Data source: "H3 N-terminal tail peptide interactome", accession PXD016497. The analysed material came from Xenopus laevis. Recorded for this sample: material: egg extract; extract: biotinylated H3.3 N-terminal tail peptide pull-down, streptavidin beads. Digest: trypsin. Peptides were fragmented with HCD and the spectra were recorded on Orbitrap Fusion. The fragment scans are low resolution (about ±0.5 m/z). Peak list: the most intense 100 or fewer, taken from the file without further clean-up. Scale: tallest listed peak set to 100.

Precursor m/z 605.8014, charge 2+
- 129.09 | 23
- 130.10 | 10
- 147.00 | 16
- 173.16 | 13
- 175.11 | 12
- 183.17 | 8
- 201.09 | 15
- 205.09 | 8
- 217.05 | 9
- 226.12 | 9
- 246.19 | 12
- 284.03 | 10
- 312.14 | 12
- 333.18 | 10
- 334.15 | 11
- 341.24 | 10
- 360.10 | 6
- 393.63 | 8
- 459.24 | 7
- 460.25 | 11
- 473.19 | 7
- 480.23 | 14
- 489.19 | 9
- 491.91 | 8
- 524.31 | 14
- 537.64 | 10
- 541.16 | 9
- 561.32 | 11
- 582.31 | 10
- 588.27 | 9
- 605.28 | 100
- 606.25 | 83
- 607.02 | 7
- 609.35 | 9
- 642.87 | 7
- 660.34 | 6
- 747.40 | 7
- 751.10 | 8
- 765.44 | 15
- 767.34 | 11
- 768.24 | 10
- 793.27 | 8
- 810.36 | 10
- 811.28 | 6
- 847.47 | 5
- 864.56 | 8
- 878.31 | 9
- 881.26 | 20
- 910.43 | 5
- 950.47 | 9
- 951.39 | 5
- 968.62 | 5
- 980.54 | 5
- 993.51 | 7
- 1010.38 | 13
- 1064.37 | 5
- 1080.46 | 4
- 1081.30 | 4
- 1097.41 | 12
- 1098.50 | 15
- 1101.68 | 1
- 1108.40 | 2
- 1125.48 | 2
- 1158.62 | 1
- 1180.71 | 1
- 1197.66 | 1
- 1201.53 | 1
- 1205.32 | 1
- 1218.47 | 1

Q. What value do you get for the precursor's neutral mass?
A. The value is 1209.588 Da, the product of (m/z − 1.00728) and 2.

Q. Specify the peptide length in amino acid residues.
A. 11 residues in total.

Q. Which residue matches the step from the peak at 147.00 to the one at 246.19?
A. The spacing comes out at 99.19. That corresponds to valine (V), residue mass 99.07.

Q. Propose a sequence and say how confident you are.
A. LSENGTEFSVK (almost certain, 99%)

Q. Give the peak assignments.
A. y1 (147.00); a2 (173.16); b2 (201.09); y2 (246.19); b3-H2O (312.14); y3 (333.18); y4 (480.23); y5 (609.35); y7 (767.34); b8 (878.31); y8 (881.26); y9 (1010.38); b10 (1064.37); y10-NH3 (1080.46); y10 (1097.41)